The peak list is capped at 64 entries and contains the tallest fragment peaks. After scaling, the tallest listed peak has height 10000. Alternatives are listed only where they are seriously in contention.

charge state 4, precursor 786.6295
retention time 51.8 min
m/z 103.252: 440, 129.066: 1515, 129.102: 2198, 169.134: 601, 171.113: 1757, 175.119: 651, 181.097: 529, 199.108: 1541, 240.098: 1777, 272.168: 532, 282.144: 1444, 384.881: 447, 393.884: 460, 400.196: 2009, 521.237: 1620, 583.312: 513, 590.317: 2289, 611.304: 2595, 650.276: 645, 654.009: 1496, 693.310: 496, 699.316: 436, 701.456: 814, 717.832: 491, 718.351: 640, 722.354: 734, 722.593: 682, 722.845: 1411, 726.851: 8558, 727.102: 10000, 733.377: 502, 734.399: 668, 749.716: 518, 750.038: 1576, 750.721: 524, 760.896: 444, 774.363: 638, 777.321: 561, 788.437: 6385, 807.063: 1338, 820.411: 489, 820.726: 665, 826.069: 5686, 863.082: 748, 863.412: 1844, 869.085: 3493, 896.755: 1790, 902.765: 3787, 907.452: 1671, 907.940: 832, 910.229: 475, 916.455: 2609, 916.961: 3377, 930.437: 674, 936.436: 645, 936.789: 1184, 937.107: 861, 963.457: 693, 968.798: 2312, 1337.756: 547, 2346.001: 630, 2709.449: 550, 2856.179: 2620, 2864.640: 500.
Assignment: [Gln->pyro-Glu]-QQPTTEGGDGETKPSQGPADGSRPEPQRPR
How sure: fairly confident
Modified residues: cyclisation to pyroglutamate on the N-terminus
Elemental formula: C128H203N43O50
Monoisotopic mass: 3142.4664 Da
Intensity explained: 56%
Species: Homo sapiens
Stretches of unproven order: Q1-Q2, P3-T4, G8-D9, G10-T12, P14-D20, G21-R28
Identified fragments: 175.119: y1, 240.098: b2, 272.168: y2, 393.884: y10 3+, 521.237: b5-H2O, 590.317: y10 2+, 611.304: y17 3+, 650.276: b6-H2O, 654.009: y18 3+, 726.851: y28 4+, 727.102: y28 4+ M+1, 749.716: y21 3+, 807.063: y23 3+, 826.069: y24 3+, 869.085: y25 3+, 902.765: y26 3+, 907.452: y17-H2O 2+, 907.940: y17-NH3 2+, 916.455: y17 2+, 916.961: y17 2+ M+1, 968.798: y28 3+

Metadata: Sample source (organism): Homo sapiens. Conditions of this sample: material: cell line; strain: IGROV1CP. Protease for the digest: trypsin. Fragmentation by HCD.